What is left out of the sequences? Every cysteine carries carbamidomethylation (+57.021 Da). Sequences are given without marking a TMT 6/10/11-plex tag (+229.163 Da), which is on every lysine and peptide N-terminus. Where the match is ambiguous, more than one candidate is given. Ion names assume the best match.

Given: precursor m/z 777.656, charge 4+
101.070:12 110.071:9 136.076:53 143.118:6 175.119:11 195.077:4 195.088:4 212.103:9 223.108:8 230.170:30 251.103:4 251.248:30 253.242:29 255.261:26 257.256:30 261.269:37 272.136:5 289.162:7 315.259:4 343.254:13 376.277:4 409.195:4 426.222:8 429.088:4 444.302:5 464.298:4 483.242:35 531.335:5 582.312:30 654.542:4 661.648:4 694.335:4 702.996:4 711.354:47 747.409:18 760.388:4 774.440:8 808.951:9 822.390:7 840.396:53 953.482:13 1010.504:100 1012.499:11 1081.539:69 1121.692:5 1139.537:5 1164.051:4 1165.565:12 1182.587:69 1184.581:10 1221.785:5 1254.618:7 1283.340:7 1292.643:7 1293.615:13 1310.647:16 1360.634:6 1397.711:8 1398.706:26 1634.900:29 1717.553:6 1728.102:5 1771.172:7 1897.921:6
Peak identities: 175.119 (y1 +R); 289.162 (y2 +N); 426.222 (y3 +H); 483.242 (y4 +G); 582.312 (y5 +V); 711.354 (y6 +E); 840.396 (y7 +E); 953.482 (y8 +L); 1010.504 (y9 +G); 1081.539 (y10 +A); 1182.587 (y11 +T); 1310.647 (y12 +Q); 343.254 (b1 +I); 444.302 (b2 +T); 531.335 (b3 +S); 747.409 (b5 +TD); 774.440 (b10 2+); 1634.900 (b11 +S); 272.136 (y2-NH3); 409.195 (y3-NH3); 822.390 (y7-H2O); 1165.565 (y11-NH3); 1292.643 (y12-H2O); 1293.615 (y12-NH3); 808.951 (b11-H2O 2+); 315.259 (a1); 195.088 (GH internal); 223.108 (SY-CO internal); 251.103 (SY internal); 101.070 (Imm-Q); 110.071 (Imm-H); 136.076 (Imm-Y); 230.170 (cleaved tag)
Top candidate: ITSTDKDTLNSYQTAGLEEVGHNR
How sure: 99%
Not ruled out: none
Modifications: only the fixed ones
Intensity explained: 69%
Backbone bonds with an ion: 18 of 23
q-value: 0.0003
Observed mass: 3106.595 Da
Order not shown by the fragments: T4-D5, K6-N10

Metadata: The material is from Mytilus galloprovincialis. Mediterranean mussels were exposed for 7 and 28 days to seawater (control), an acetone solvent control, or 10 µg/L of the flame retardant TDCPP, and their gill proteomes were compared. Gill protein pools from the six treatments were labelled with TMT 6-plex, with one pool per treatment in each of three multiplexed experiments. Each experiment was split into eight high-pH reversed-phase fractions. Experimental condition: run type: fraction series; material: gills; mixed conditions: control, solvent control (acetone) and TDCPP 10 µg/L at 7 and 28 days; extract: high pH reversed-phase peptide fraction; fraction: fraction 5. The protease used was trypsin. Measurements were performed with LTQ Orbitrap Elite as the instrument.